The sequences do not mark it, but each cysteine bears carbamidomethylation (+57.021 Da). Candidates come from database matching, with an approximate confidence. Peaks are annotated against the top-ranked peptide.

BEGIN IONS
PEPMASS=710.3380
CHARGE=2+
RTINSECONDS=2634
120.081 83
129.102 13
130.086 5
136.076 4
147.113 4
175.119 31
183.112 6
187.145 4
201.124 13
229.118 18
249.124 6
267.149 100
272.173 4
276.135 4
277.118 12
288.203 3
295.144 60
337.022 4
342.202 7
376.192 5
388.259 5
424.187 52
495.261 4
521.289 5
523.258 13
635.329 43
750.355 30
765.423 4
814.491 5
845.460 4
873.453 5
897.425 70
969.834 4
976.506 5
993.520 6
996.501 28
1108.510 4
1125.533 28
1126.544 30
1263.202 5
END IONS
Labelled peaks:
120.081,imm. F
175.119,y1
201.124,internal-EV-CO
229.118,internal-EV
249.124,internal-FE-CO
267.149,a2
277.118,internal-FE
295.144,b2
424.187,b3
495.261,a4
521.289,y4
523.258,b4
635.329,y5
750.355,y6
897.425,y7
996.501,y8
1108.510,y9-NH3
1125.533,y9
1126.544,y9 M+1
Peptide call: FFEVFDNSMKR [firm, 99%]
Modifications: none
Monoisotopic mass: 1418.6653 Da
Mass error: -2.7 ppm
Observed mass: 1418.661 Da
Residues the ladder does not order: S8-K10

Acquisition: The material is from Homo sapiens. The peptides come from proteins digested with trypsin. The technique used to fragment the peptides was HCD.